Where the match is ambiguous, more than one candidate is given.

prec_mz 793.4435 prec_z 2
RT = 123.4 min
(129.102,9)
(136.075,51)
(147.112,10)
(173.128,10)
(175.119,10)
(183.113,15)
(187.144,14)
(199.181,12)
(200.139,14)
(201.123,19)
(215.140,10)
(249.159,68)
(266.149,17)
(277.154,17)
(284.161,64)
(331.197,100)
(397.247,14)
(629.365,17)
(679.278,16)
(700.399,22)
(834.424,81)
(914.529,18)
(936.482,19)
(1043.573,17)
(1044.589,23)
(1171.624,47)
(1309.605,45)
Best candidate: VTTLQETLAAQVPSK
Certainty: 0.99
PTMs: none | Chemical formula: C69H120N18O24 | Calculated monoisotopic mass: 1584.8723 Da | Share of listed intensity explained: 51% | Source protein: Citrate synthase (CSN1, B8CEG2) | Precursor neutral mass: 1584.872 Da | Termini: one end was not made by the enzyme | Order not fixed by the main ion series: V1-T2, T3-L4, T7-L8, A10-V12, P13-S14
What each peak is: 331.197 is y3, 284.161 is b3-18, 1171.624 is y11, 700.399 is y7, 201.123 is b2, 914.529 is y9, 1043.573 is y10, 629.365 is y6, 183.113 is b2-18, 187.144 is internal-TL-28, 397.247 is b4-18, 147.112 is y1, 215.140 is internal-TL, 173.128 is a2, 129.102 is y1-18

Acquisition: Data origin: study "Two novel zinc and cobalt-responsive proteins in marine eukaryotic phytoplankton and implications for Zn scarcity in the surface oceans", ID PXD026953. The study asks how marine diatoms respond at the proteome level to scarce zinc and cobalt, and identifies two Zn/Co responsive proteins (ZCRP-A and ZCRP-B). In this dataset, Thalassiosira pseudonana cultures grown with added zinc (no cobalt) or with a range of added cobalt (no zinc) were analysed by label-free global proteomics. Log-phase biomass pooled from duplicate cultures; SDS/HEPES lysis, DTT/iodoacetamide, magnetic bead (SP3-like) cleanup, overnight trypsin digestion; reverse-phase LC-MS/MS on a Q Exactive, technical triplicate injections, spectral counting. Sample details: organism: Thalassiosira pseudonana; strain: CCMP1335; material: whole cells; treatment: zinc added (no cobalt); time: log phase; medium: EDTA-buffered trace metal seawater medium. Peptides were produced with trypsin as the protease. For these measurements the instrument was Q Exactive.